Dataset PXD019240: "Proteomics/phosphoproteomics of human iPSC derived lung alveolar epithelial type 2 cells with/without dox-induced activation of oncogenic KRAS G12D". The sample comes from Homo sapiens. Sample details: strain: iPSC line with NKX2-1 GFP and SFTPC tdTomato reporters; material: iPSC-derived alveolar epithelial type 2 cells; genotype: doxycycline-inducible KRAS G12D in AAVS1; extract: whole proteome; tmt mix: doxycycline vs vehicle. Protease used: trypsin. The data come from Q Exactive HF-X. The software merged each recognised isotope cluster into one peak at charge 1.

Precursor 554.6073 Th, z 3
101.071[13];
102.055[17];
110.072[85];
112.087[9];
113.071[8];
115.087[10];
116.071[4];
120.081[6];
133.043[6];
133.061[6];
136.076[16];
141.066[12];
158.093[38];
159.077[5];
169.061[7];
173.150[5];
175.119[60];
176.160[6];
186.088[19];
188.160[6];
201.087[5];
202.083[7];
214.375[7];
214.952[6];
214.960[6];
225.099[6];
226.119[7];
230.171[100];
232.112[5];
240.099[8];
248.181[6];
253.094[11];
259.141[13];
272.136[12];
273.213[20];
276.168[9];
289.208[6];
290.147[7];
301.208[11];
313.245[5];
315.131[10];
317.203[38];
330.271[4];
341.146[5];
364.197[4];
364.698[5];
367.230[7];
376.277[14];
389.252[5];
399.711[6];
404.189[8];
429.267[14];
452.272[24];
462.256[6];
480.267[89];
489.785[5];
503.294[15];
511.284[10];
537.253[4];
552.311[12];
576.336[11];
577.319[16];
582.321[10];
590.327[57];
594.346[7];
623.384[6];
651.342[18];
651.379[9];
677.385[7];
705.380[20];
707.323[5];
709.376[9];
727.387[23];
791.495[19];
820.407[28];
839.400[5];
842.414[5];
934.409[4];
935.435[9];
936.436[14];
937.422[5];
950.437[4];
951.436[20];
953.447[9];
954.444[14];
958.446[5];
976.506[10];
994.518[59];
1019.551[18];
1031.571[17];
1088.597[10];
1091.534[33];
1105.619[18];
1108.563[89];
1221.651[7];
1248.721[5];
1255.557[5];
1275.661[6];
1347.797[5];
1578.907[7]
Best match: (+229.16)-SYPQDDHSNLTR [0.99]
Modifications: a TMT 6/10/11-plex tag on the N-terminus
Molecular formula: C67[13C]4H109N20[15N]O25
Calculated mass: 1660.8008 Da
Matched intensity: 47%
Precursor neutral mass: 1660.800 Da
Interpreted peaks:
| m/z | ion |
|---|---|
| 101.07 | immonium Q |
| 110.07 | immonium H |
| 112.09 | immonium R-NH3 |
| 136.08 | immonium Y |
| 158.09 | y1-NH3+ |
| 175.12 | y1+ |
| 230.17 | tag ion |
| 259.14 | y2-NH3+ |
| 276.17 | y2+ |
| 289.21 | a1+ |
| 317.20 | b1+ |
| 341.15 | int PQD |
| 364.20 | y6++ |
| 389.25 | y3+ |
| 452.27 | a2+ |
| 462.26 | b2-H2O+ |
| 480.27 | b2+ |
| 503.29 | y4+ |
| 577.32 | b3+ |
| 590.33 | y5+ |
| 677.39 | a4+ |
| 705.38 | b4+ |
| 709.38 | y6-H2O+ |
| 727.39 | y6+ |
| 820.41 | b5+ |
| 842.41 | y7+ |
| 935.44 | b6+ |
| 1255.56 | b9-H2O+ |